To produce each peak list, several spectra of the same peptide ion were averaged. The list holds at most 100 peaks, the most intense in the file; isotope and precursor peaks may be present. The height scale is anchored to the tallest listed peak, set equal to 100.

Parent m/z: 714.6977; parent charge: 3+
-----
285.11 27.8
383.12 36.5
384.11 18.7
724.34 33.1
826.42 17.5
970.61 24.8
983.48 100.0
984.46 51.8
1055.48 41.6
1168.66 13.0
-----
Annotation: 383.12 y3, 724.34 y7, 983.48 y10, 970.61 y20++
Top candidate: TTATEALTADLAGTTNGAVHAR
Confidence: tentative, 60%

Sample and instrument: This sample is of Zea mays origin. Fragmentation was done with HCD. Fragments were measured at unit resolution, so match them within 0.5 m/z.